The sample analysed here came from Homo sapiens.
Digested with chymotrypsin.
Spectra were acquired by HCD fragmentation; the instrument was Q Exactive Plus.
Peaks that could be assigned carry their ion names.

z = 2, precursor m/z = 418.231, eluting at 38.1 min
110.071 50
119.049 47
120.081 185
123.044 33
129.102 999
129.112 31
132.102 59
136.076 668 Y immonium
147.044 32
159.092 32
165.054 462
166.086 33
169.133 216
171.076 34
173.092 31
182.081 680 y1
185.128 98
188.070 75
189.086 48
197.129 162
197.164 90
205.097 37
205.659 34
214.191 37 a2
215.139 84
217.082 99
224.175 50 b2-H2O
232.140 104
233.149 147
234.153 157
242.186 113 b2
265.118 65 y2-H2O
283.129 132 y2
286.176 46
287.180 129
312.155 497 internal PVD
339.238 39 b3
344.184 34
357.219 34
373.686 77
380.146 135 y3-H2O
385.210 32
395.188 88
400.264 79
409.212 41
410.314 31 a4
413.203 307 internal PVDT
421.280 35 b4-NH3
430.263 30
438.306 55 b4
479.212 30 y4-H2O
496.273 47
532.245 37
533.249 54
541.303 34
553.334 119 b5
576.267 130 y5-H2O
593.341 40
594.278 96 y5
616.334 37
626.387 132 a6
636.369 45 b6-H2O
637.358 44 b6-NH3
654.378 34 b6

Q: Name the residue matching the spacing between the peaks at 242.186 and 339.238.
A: Peak-to-peak difference 97.052; matches proline (P), residue mass 97.053.

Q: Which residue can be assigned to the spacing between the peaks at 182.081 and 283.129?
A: The separation is 101.048, consistent with threonine (T) at residue mass 101.048.

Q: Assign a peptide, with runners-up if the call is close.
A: KIPVDTY
How sure: 99%

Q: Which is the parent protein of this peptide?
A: Vacuolar protein sorting-associated protein 35 (VPS35, Q96QK1), residues 403 to 409.

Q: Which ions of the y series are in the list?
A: y1, y2 and y5.